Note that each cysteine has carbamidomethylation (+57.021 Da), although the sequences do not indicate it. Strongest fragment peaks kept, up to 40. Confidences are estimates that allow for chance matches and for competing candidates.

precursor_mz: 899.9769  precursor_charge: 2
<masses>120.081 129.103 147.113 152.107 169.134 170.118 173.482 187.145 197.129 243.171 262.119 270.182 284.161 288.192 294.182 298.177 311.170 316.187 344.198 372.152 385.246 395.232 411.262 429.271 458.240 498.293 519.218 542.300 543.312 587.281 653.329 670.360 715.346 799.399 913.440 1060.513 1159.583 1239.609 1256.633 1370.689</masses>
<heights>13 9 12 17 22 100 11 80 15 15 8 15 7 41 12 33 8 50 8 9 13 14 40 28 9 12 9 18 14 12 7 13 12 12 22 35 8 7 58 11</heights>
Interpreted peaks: 120.081 is imm(F), 129.103 is y1-H2O, 147.113 is y1, 169.134 is PV-CO internal, 187.145 is a1, 197.129 is PV internal, 262.119 is FN internal, 288.192 is a2, 294.182 is y2, 298.177 is b2-H2O, 311.170 is NPV internal, 316.187 is b2, 344.198 is PVF internal, 372.152 is NEQ internal, 395.232 is y3, 411.262 is b3-H2O, 429.271 is b3, 458.240 is NPVF internal, 519.218 is FNEQ internal, 542.300 is y4, 543.312 is b4, 587.281 is PVFNE internal, 653.329 is y5-NH3, 670.360 is y5, 715.346 is PVFNEQ internal, 799.399 is y6, 913.440 is y7, 1060.513 is y8, 1159.583 is y9, 1239.609 is y10-NH3, 1256.633 is y10, 1370.689 is y11
Candidate sequences:
  K[hydroxyisobutyryl]TLNPVFNEQFTFK (fairly high, 90%)
Molecular formula: C85H127N19O24
Error: +5.1 ppm
Share of listed intensity explained: 77%
Backbone bonds with an ion: 12 of 13
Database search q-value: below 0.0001
Organism: Mus musculus
Neutral mass: 1797.939 Da
Residues the ladder does not order: K1-T2

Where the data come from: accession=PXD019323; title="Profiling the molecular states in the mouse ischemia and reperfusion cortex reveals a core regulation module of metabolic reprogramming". Derived from Mus musculus. Proteins were cut into peptides with trypsin. Instrument and fragmentation method: Q Exactive Plus, HCD.